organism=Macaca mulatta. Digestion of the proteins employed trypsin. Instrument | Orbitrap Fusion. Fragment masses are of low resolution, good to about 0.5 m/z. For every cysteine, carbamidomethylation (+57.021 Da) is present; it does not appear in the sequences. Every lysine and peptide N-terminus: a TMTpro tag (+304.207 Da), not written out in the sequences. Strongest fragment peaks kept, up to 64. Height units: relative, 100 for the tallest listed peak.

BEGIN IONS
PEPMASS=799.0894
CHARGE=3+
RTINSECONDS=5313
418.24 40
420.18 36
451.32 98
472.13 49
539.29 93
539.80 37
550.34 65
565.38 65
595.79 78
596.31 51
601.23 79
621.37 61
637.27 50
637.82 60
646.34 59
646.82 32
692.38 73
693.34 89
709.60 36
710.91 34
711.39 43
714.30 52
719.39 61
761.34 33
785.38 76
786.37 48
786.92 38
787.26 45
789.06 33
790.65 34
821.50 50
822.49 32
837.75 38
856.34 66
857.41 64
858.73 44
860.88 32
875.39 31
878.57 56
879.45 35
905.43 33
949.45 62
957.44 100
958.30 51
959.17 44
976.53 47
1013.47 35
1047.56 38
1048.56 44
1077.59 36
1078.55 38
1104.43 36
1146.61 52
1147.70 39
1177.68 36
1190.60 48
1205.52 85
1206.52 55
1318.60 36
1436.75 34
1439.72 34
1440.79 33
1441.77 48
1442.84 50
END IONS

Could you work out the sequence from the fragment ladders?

For the precursor at m/z 799.0894 in charge state 3+, the neutral mass is 2394.246 Da.

y series read C-terminus first; origin at water plus a proton (19.018):
y(n) 472.13: +453.11 = a gap that this step does not resolve
y(n) 601.23: +129.10 = E
y(n) 714.30: +113.07 = L/I
y(n) 785.38: +71.08 = A
y(n) 856.34: +70.96 = A
y(n) 957.44: +101.10 = T
y(n) 1104.43: +146.99 = F
y(n) 1205.52: +101.09 = T
y(n) 1318.60: +113.08 = L/I
Delta mass, final y ion to intact peptide (MH+): 1076.65 = a gap that this step does not resolve

b ladder from the N-terminus, baseline proton = 1.007:
b1 418.24: +417.23 = L/I with the terminal +304.21
b2 565.38: +147.14 = F
b3 693.34: +127.96 = Q
b4 821.50: +128.16 = Q
b5 949.45: +127.95 = Q
b6 1077.59: +128.14 = Q
b7 1190.60: +113.01 = L/I

Result: LFQQQQLTFTAALE{453.11}, incomplete where a mass is shown. Each L may be isoleucine.

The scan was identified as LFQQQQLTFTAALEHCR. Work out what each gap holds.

HC(cam)R accounts for the 453.11 gap (calc. 453.191).
Calculated mass 2394.244 Da; observed 2394.246 Da.

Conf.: 99%
Marked peaks: 957.44 (y8+), 693.34 (b3+), 1205.52 (y10+), 601.23 (y4+), 785.38 (y6+), 856.34 (y7+), 565.38 (b2+), 949.45 (b5+), 646.34 (b8++), 1206.52 (y10+ isotope), 714.30 (y5+), 958.30 (y8+ isotope), 821.50 (b4+), 472.13 (y3+), 786.37 (y6+ isotope), 1190.60 (b7+), 418.24 (b1+), 1104.43 (y9+), 1077.59 (b6+), 1318.60 (y11+), 822.49 (b4+ isotope)